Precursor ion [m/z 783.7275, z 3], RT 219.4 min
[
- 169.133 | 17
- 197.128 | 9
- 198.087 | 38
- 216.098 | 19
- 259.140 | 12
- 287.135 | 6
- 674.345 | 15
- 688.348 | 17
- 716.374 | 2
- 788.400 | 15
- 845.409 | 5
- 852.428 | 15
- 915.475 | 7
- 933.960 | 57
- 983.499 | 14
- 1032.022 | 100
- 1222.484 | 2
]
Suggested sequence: ASGAPVYQLDLWMIGAEESRR
Certainty: fairly confident
Mods: none; Molecular formula: C103H161N29O32S; Error: +1.0 ppm; Bond coverage: 7 of 20; Protein: Hydrogenobyrinate a,c-diamide synthase (cobB, A5W7R0); Protein positions: 57-77; Protein's organism: Pseudomonas putida; Measured neutral mass: 2348.161 Da; Order taken from the database: A1-G3, L9-D10, L11-R21
Annotation: 169.13 (PV-CO internal), 197.13 (PV internal), 198.09 (b3-H2O), 216.10 (b3), 259.14 (a4), 287.14 (b4), 674.35 (y11 2+), 788.40 (y13 2+), 852.43 (y14 2+), 933.96 (y15 2+), 983.50 (y16 2+), 1032.02 (y17 2+)

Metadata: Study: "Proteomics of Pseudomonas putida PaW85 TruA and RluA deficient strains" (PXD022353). The specimen is from Pseudomonas putida KT2440. Sample conditions: strain: PaW85 (KT2440 isogenic); material: whole cells; genotype: wild type; medium: M9 glucose + casamino acids; time: mid-log phase. Proteolysis was carried out with trypsin. The instrument was LTQ Orbitrap XL.